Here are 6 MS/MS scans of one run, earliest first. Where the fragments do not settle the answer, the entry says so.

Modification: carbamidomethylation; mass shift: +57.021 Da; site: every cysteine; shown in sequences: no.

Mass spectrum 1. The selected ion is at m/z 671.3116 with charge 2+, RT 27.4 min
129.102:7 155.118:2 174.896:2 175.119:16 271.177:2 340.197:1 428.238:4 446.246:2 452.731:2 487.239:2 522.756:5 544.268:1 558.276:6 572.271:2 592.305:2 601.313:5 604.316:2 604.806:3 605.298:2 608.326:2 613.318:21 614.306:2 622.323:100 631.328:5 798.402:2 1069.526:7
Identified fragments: y1 (175.119) | y3 (446.246) | y7^2 (452.731) | b3 (271.177) | y3-18 (428.238) | y8-98^2 (487.239) | y9-98^2 (522.756) | y10-98^2 (558.276) | b4-98 (340.197) | b8-98 (798.402) | b10-98 (1069.526) | prec-98^2 (622.323)
Best match: KAAS(ph)LTEDRDR - 95%
Protein's organism: Homo sapiens | Precursor neutral mass: 1340.609 Da

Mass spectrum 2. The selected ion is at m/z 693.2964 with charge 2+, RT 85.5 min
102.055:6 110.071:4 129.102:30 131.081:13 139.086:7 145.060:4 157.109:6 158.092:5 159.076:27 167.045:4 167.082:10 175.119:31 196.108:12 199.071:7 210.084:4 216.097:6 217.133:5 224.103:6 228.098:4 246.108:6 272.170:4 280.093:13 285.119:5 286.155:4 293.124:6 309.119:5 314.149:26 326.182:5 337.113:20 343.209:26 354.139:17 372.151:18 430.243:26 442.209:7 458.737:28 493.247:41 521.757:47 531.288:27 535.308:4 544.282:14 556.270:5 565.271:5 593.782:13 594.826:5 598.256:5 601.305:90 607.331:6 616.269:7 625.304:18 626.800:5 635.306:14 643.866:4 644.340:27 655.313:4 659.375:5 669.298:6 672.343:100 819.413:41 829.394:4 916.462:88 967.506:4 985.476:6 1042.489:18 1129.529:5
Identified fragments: y1 (175.119) | y3 (343.209) | y4 (430.243) | y5 (544.282) | y6 (601.305) | y7 (672.343) | y8 (819.413) | y9 (916.462) | y9^2 (458.737) | b2 (159.076) | b3 (246.108) | y1-18 (157.109) | y1-17 (158.092) | y3-17 (326.182) | y7-17 (655.313) | y10-98 (985.476) | y10-98^2 (493.247) | y11-98^2 (521.757) | y12-98 (1129.529) | y12-98^2 (565.271) | y13-98^2 (593.782) | b3-18 (228.098) | b4-18 (285.119) | b5-98 (372.151) | b7-98 (616.269) | a2 (131.081) | int GS (145.060)
Best match: TGSGS(ph)PFAGNSPAR - 99%
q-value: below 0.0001 | Protein's organism: Homo sapiens | Precursor neutral mass: 1384.578 Da

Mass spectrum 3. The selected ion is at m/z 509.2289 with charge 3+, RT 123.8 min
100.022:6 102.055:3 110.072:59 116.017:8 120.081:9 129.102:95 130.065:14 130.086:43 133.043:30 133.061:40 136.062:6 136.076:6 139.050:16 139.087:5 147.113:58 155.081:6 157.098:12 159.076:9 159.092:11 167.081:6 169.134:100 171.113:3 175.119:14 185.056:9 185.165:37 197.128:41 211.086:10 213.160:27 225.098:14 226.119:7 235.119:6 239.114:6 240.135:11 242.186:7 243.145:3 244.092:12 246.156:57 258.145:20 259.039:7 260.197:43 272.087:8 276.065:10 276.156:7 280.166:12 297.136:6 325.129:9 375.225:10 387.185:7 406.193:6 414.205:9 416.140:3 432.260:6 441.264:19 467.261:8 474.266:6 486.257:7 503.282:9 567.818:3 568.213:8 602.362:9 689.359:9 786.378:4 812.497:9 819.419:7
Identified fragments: y1 (175.119) | y2 (246.156) | y4 (474.266) | y5 (602.362) | y7 (812.497) | b2 (276.065) | y8-98^2 (441.264) | imm. C(cam) (133.043)
Best match: DCSPSS(ph)PLKLDAR - 75% / DCS(ph)PSSPLKLDAR - 15%
Protein's organism: Homo sapiens | Precursor neutral mass: 1524.665 Da

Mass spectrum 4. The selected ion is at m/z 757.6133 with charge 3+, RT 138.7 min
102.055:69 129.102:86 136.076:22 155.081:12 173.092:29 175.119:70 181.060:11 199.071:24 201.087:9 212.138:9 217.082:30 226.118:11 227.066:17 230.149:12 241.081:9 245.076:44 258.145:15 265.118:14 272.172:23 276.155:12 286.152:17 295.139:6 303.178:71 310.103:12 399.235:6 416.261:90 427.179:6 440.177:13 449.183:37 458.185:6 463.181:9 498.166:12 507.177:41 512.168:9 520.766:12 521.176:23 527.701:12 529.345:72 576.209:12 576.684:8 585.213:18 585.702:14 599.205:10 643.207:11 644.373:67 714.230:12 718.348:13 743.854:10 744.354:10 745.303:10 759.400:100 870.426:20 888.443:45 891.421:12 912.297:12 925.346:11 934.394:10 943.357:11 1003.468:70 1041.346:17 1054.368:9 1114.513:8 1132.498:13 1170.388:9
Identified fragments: y1 (175.119) | y2 (303.178) | y3 (416.261) | y4 (529.345) | y5 (644.373) | y6 (759.400) | y7 (888.443) | y8 (1003.468) | b2 (230.149) | b5 (599.205) | b6 (714.230) | y2-17 (286.152) | y3-17 (399.235) | y7-18 (870.426) | b2-18 (212.138) | b7-98 (745.303) | b8-98 (912.297) | b9-98 (1041.346) | b9-98^2 (521.176) | b10-98 (1170.388) | b11-98^2 (643.207) | int DE-28 (217.082) | int DE-18 (227.066) | int DE (245.076) | imm. E (102.055)
Best match: KTS(ph)SDDES(ph)EEDEDDLLQR - 60% / KTSS(ph)DDES(ph)EEDEDDLLQR - 35%
Protein's organism: Homo sapiens | Precursor neutral mass: 2269.818 Da

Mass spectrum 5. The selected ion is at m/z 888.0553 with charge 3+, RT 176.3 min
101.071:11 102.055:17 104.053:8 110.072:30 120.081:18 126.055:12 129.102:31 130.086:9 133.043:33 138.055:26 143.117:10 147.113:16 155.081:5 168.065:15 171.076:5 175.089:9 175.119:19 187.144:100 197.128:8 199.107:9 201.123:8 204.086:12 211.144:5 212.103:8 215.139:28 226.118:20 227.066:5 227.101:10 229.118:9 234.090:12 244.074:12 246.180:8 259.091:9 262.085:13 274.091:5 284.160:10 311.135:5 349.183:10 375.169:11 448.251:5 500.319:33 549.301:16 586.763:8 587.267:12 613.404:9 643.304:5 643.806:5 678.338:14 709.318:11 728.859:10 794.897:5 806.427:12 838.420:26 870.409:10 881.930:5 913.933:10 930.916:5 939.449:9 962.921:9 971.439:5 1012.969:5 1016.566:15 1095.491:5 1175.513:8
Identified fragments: y1 (175.119) | y3 (349.183) | y4 (448.251) | y5 (549.301) | y6 (678.338) | y7 (806.427) | y9 (1016.566) | y12^2 (709.318) | y17^2 (962.921) | b2 (215.139) | b3 (375.169) | y16-98^2 (870.409) | y17-98^2 (913.933) | y17-64^2 (930.916) | y18-98^2 (971.439) | y20-98^2 (1095.491) | y21-98^2 (1175.513) | b2-18 (197.128) | a2 (187.144) | imm. E (102.055) | imm. M (104.053) | imm. F (120.081) | imm. C(cam) (133.043)
Best match: TICTFDSSGFESM(ox)S(ph)PIKETVSSR - 75% / TICTFDSSGFES(ph)M(ox)SPIKETVSSR - 15%
Protein's organism: Homo sapiens | Precursor neutral mass: 2661.144 Da

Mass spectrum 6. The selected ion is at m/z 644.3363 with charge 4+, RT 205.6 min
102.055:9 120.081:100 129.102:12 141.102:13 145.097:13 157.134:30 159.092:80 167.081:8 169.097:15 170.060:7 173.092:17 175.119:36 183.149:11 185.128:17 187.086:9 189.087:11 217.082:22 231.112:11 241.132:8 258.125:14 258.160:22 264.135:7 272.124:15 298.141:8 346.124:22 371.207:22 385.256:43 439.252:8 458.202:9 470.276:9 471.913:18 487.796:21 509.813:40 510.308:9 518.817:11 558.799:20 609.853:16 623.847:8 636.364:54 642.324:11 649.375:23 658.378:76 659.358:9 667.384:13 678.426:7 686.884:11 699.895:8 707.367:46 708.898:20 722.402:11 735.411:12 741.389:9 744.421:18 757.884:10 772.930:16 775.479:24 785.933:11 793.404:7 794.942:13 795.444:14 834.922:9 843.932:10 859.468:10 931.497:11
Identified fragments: y1 (175.119) | y3 (385.256) | y9^2 (558.799) | y12^2 (707.367) | y12^3 (471.913) | y13^2 (757.884) | y14^2 (793.404) | y15^2 (843.932) | b2 (185.128) | b3 (371.207) | b4 (470.276) | b6 (642.324) | b7 (741.389) | y9-98^2 (509.813) | y11-98^2 (609.853) | y12-98^2 (658.378) | y13-98^2 (708.898) | y14-98^2 (744.421) | y15-98^2 (794.942) | y15-18^2 (834.922) | a2 (157.134) | int PA-28 (141.102) | int TA-28 (145.097) | int PA (169.097) | int TA (173.092) | int AW (258.125) | int VGD (272.124) | int PAE (298.141) | int WVGD (458.202) | imm. E (102.055) | imm. F (120.081) | imm. W (159.092) | y15-98^2 M+1 (795.444)
Best match: LAWVGDVFTATPAEPRPLTS(ph)PLR - 80% / LAWVGDVFTATPAEPRPLT(ph)SPLR - 20%
Protein's organism: Homo sapiens | Precursor neutral mass: 2573.316 Da

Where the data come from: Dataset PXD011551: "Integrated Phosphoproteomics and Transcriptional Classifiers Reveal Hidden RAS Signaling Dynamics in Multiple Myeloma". Organism(s): Homo sapiens. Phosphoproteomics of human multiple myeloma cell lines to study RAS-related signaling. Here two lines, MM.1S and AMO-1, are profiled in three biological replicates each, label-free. Cells lysed in guanidine HCl, trypsin digested, desalted on C18, phosphopeptides enriched by Fe3+-IMAC; nanoLC 3.5 h gradient on C18, Q Exactive Plus, data-dependent HCD, label-free. Experimental condition: health: multiple myeloma; strain: AMO-1; extract: phosphopeptide enrichment (Fe3+-IMAC). Protein digestion was performed with trypsin. The fragmentation method was HCD, and the measurements were made on Q Exactive Plus.